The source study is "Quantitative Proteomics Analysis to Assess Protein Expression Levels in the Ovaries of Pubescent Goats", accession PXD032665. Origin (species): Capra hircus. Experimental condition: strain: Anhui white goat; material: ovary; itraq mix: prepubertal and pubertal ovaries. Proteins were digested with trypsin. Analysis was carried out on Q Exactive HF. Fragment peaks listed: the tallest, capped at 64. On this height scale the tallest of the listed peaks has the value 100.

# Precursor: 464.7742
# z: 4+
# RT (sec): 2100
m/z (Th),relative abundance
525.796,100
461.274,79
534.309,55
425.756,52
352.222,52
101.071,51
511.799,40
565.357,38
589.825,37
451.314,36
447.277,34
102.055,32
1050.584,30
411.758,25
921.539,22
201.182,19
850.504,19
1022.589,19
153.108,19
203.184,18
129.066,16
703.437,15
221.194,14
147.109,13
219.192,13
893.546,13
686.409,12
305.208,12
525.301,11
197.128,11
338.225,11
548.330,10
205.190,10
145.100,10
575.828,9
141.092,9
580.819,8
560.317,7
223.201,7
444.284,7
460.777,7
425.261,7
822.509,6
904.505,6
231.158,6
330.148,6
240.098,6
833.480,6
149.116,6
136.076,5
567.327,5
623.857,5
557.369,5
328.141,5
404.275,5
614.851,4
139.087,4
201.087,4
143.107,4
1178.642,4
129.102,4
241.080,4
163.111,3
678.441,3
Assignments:
mz,ion
451.31,y1+ +K[iTRAQ8plex]
565.36,y2+ +N
678.44,y3+ +I
231.16,b1++ +[iTRAQ8plex]-R
703.44,b3+ +IE
352.22,b3++
850.50,b4+ +F
425.76,b4++
921.54,b5+ +A
461.27,b5++
1050.58,b6+ +E
525.80,b6++
1178.64,b7+ +Q
589.83,b7++
548.33,y2-NH3+
557.37,b2-NH3+
686.41,b3-NH3+
833.48,b4-NH3+
580.82,b7-H2O++
822.51,a4+
893.55,a5+
1022.59,a6+
201.09,internal AE
101.07,Imm-Q
102.06,Imm-E
305.21,cleaved tag
Proposed peptides: {"[iTRAQ8plex]-RIEFAEQINK[iTRAQ8plex]": 0.99}
PTMs: an iTRAQ 8-plex tag on the N-terminus and an iTRAQ 8-plex tag on K10; Monoisotopic mass: 1855.0777 Da; Share of listed intensity explained: 60%; Cleavages seen: 8 of 9; Residues the ladder does not order: I2-E3